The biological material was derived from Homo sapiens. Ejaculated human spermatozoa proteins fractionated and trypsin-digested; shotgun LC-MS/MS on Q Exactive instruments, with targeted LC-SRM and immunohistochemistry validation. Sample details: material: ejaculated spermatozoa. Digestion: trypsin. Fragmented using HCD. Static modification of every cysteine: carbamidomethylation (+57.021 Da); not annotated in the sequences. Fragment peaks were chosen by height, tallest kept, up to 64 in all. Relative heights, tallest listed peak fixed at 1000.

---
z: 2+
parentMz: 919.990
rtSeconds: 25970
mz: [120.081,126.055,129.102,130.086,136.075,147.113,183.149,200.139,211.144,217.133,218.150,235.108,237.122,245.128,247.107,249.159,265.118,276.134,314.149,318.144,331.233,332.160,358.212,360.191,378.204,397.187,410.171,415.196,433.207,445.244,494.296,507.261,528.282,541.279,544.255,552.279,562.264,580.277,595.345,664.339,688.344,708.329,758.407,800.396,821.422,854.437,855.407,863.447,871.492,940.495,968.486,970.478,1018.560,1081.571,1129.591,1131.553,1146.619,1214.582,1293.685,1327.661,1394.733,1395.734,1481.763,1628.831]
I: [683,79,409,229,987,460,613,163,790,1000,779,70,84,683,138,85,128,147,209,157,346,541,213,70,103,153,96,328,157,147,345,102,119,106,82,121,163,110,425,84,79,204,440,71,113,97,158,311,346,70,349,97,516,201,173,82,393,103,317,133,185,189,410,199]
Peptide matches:
  IPFSTFQFLYTYIAK, probability 0.99
PTMs: none | Calculated mass: 1837.9655 Da | Share of listed intensity explained: 88% | Protein: Ropporin-1A (ROPN1, Q9HAT0) | Observed mass: 1837.965 Da | Residues the ladder does not order: none
Peak labels:
120.081 immonium F
129.102 y1-H2O
130.086 y1-NH3
136.075 immonium Y
147.113 y1
183.149 a2
200.139 y2-H2O
211.144 b2
217.133 PF-CO internal
218.150 y2
235.108 FS internal
237.122 YT-CO internal
245.128 PF internal
247.107 YT-H2O internal
265.118 YT internal
276.134 FQ internal
314.149 PFS-H2O internal
331.233 y3
332.160 PFS internal
358.212 b3
360.191 LYT-H2O internal
378.204 LYT internal
433.207 PFST internal
445.244 b4
494.296 y4
528.282 b5-H2O
552.279 QFLY internal
580.277 PFSTF internal
595.345 y5
708.329 PFSTFQ internal
758.407 y6
821.422 b7
854.437 y14-H2O++
863.447 y14++
871.492 y7
940.495 a8
968.486 b8
1018.560 y8
1081.571 b9
1129.591 y9-NH3
1146.619 y9
1293.685 y10
1327.661 b11-H2O
1394.733 y11
1395.734 y11 iso1
1481.763 y12
1628.831 y13